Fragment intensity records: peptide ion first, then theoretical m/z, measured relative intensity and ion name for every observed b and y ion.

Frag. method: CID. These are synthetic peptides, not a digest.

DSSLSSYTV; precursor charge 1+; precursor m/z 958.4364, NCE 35
382.197 Th, 3 [y3]
403.182 Th, 5 [b4]
469.229 Th, 5 [y4]
490.214 Th, 9 [b5]
556.261 Th, 17 [y5]
577.246 Th, 14 [b6]
669.345 Th, 12 [y6]
740.310 Th, 83 [b7]
756.377 Th, 9 [y7]
841.357 Th, 100 [b8]

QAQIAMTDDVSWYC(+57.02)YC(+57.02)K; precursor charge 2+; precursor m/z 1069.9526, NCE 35
307.143 Th, 6 [y2]
328.162 Th, 5 [b3]
441.246 Th, 9 [b4]
470.207 Th, 22 [y3]
512.283 Th, 11 [b5]
583.244 Th, 3 [y8(2+)]
630.237 Th, 59 [y4]
643.323 Th, 11 [b6]
698.271 Th, 1 [y10(2+)]
744.371 Th, 9 [b7]
793.301 Th, 100 [y5]
849.833 Th, 3 [y13(2+)]
859.398 Th, 6 [b8]
906.375 Th, 5 [y14(2+)]
970.405 Th, 22 [y15(2+)]
974.425 Th, 10 [b9]
979.380 Th, 46 [y6]
1005.923 Th, 3 [y16(2+)]
1066.412 Th, 1 [y7]
1160.525 Th, 14 [b11]
1165.480 Th, 22 [y8]
1280.507 Th, 23 [y9]
1346.604 Th, 14 [b12]
1395.534 Th, 42 [y10]
1496.582 Th, 72 [y11]
1509.668 Th, 16 [b13]
1627.623 Th, 49 [y12]
1669.698 Th, 8 [b14]
1698.660 Th, 38 [y13]
1811.744 Th, 11 [y14]
1832.762 Th, 4 [b15]
1992.792 Th, 4 [b16]

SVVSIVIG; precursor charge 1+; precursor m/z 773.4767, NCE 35
288.192 Th, 2 [y3]
373.208 Th, 5 [b4]
401.276 Th, 7 [y4]
486.292 Th, 22 [b5]
488.308 Th, 2 [y5]
585.361 Th, 79 [b6]
587.376 Th, 2 [y6]
698.445 Th, 100 [b7]

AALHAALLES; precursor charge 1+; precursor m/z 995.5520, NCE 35
393.224 Th, 3 [b4]
464.262 Th, 8 [b5]
532.298 Th, 1 [y5]
535.299 Th, 17 [b6]
603.335 Th, 2 [y6]
648.383 Th, 44 [b7]
740.394 Th, 5 [y7]
761.467 Th, 73 [b8]
853.478 Th, 3 [y8]
890.509 Th, 100 [b9]

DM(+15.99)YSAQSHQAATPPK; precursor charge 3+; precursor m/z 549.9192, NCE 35
263.070 Th, 15 [b2]
341.218 Th, 7 [y3]
425.233 Th, 2 [y8(2+)]
426.133 Th, 7 [b3]
442.266 Th, 2 [y4]
468.679 Th, 11 [b8(2+)]
513.165 Th, 5 [b4]
532.778 Th, 8 [y10(2+)]
568.296 Th, 13 [y11(2+)]
584.202 Th, 3 [b5]
603.746 Th, 2 [b11(2+)]
611.812 Th, 32 [y12(2+)]
654.270 Th, 2 [b12(2+)]
693.344 Th, 100 [y13(2+)]
702.796 Th, 4 [b13(2+)]
712.261 Th, 3 [b6]
751.322 Th, 2 [b14(2+)]
936.352 Th, 1 [b8]

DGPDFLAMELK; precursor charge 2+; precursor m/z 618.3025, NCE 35
260.197 Th, 14 [y2]
270.108 Th, 2 [b3]
385.135 Th, 5 [b4]
389.239 Th, 19 [y3]
520.280 Th, 28 [y4]
532.204 Th, 100 [b5]
560.789 Th, 11 [y10(2+)]
591.317 Th, 53 [y5]
645.288 Th, 21 [b6]
704.401 Th, 54 [y6]
716.325 Th, 13 [b7]
847.365 Th, 13 [b8]
851.470 Th, 19 [y7]
966.496 Th, 6 [y8]
976.408 Th, 20 [b9]
1063.549 Th, 2 [y9]
1089.492 Th, 12 [b10]

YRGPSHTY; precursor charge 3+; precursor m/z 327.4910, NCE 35
160.589 Th, 4 [b2(2+)]
182.081 Th, 19 [y1]
189.100 Th, 3 [b3(2+)]
237.627 Th, 3 [b4(2+)]
281.143 Th, 3 [b5(2+)]
283.129 Th, 23 [y2]
302.640 Th, 26 [y5(2+)]
320.172 Th, 14 [b2]
349.672 Th, 26 [b6(2+)]
377.193 Th, 33 [b3]
400.196 Th, 100 [b7(2+)]
409.201 Th, 89 [y7(2+)]
420.188 Th, 4 [y3]
507.220 Th, 27 [y4]
604.273 Th, 1 [y5]
661.294 Th, 1 [y6]

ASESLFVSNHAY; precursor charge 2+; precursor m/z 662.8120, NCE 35
253.118 Th, 2 [y2]
375.151 Th, 1 [b4]
390.177 Th, 2 [y3]
488.235 Th, 8 [b5]
504.220 Th, 7 [y4]
536.757 Th, 13 [b10(2+)]
572.275 Th, 16 [b11(2+)]
583.777 Th, 4 [y10(2+)]
591.252 Th, 44 [y5]
627.293 Th, 3 [y11(2+)]
635.304 Th, 100 [b6]
690.321 Th, 21 [y6]
734.372 Th, 14 [b7]
821.404 Th, 3 [b8]
837.389 Th, 39 [y7]
950.473 Th, 4 [y8]
1037.505 Th, 5 [y9]
1072.506 Th, 4 [b10]
1143.543 Th, 5 [b11]